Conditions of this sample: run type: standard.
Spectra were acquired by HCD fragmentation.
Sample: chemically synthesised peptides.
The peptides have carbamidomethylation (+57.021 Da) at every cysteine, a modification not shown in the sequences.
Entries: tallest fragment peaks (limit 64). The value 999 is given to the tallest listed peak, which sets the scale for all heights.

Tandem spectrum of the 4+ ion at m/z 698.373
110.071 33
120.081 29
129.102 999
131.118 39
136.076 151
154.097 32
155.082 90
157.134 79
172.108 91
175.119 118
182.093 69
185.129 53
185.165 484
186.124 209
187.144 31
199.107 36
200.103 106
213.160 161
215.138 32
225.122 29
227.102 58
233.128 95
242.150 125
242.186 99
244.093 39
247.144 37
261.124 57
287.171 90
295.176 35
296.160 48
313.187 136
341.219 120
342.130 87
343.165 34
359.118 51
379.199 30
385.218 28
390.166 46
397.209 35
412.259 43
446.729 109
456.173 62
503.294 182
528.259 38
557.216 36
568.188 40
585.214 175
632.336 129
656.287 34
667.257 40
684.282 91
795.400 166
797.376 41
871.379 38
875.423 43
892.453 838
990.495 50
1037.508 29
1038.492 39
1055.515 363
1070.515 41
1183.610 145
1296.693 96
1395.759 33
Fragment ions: 175.119: y1 +R | 503.294: y4 +TNI | 632.336: y5 +E | 795.400: y6 +Y | 892.453: y7 +P | 446.729: y7++ | 1055.515: y8 +Y | 528.259: y8++ | 1183.610: y9 +K | 1296.693: y10 +L | 1395.759: y11 +V | 990.495: y16++ | 213.160: b2 +VL | 341.219: b3 +Q | 412.259: b4 +A | 385.218: y3-NH3 | 875.423: y7-NH3 | 1037.508: y8-H2O | 1038.492: y8-NH3 | 185.165: a2 | 157.134: internal-AL-CO | 172.108: internal-QA-CO | 185.129: internal-AL | 186.124: internal-GK | 187.144: internal-LT-CO | 199.107: internal-PE-CO | 200.103: internal-QA | 215.138: internal-LT | 227.102: internal-PE | 233.128: internal-YP-CO | 242.150: internal-LQ | 242.186: internal-LK | 244.093: internal-NE | 261.124: internal-YP | 287.171: internal-TGK | 313.187: internal-LQA | 342.130: internal-PED | 359.118: internal-EDN | 390.166: internal-PYE | 456.173: internal-PEDN | 585.214: internal-PEDNE | 684.282: internal-PEDNEV | 136.076: Y immonium
Candidates:
  VLQALTGKPEDNEVLKYPYETNIR	near certain, 99%
Molecular formula: C125H200N32O40
Calculated monoisotopic mass: 2789.4600 Da
Share of listed intensity explained: 74%
Neutral mass: 2789.463 Da
Residues whose order the peaks leave open: V1-L2, L5-K8, P9-E13, T21-I23